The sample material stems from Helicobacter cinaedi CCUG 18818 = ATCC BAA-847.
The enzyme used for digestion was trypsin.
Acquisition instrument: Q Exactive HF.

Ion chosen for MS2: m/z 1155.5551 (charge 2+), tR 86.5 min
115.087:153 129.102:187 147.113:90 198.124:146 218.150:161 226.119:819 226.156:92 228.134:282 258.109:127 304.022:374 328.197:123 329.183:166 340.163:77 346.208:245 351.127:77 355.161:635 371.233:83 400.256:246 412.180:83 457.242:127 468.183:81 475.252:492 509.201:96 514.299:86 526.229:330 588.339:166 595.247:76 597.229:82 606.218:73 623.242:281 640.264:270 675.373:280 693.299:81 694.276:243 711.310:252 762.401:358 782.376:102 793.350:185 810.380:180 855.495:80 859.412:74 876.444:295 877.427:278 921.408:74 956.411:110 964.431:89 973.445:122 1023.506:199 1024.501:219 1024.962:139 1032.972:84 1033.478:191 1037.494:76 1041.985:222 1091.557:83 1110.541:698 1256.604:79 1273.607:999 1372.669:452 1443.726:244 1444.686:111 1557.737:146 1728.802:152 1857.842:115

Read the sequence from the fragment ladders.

Precursor record: m/z 1155.5551 | charge 2+ | neutral mass 2309.096 Da.

y series, C-terminal end first, starting from the mass of water plus a proton (19.018):
y1 147.113: +128.095 = K
y2 218.150: +71.037 = A
y3 346.208: +128.058 = Q
y4 475.252: +129.044 = E
y5 588.339: +113.087 = L/I
y6 675.373: +87.034 = S
y7 762.401: +87.028 = S
y8 876.444: +114.043 = N
y9 1023.506: +147.062 = F
y10 1110.541: +87.035 = S
y11 1273.607: +163.066 = Y
y12 1372.669: +99.062 = V
y13 1443.726: +71.057 = A
Taking the last y ion from MH+ leaves 866.38 = a stretch that the mass alone does not identify

b ions in order from the N-terminus, measured from a proton (1.007):
b2 228.134: +227.127 = possibly A + R, or L/I + N, or Q + V
b? 1037.494: +809.360 = a stretch that the mass alone does not identify

b 228.134 plus y 1443.726 differs from the neutral mass plus two protons by 639.25 = a stretch that the mass alone does not identify

So far the sequence reads <gap 227.127><gap 639.25>AVYSFNSSLEQAK, with masses in place of the unread parts. Any L could be I.

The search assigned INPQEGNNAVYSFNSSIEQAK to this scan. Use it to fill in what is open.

- IN: calculated 227.127, observed 227.127
- PQEGNN: calculated 639.261, observed 639.25
Peptide mass: 2309.092 Da (calculated).

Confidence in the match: very high
Interpreted peaks: y1-H2O 129.102; y1 147.113; int(PQ-CO) 198.124; y2 218.150; int(PQ) 226.119; b2 228.134; int(QE) 258.109; y3-H2O 328.197; y3-NH3 329.183; int(NPQ) 340.163; y3 346.208; int(PQE) 355.161; int(PQEG) 412.180; y4-H2O 457.242; y4 475.252; int(PQEGN) 526.229; y5 588.339; int(PQEGNN) 640.264; y6 675.373; y7 762.401; y8-NH3 859.412; y8 876.444; b9-NH3 921.408; y9 1023.506; y9 isotope 1024.501; y19-H2O++ 1032.972; y19-NH3++ 1033.478; b10 1037.494; y19++ 1041.985; y10 1110.541; y11-NH3 1256.604; y11 1273.607; y12 1372.669; y13 1443.726; y14 1557.737; y16 1728.802; y17 1857.842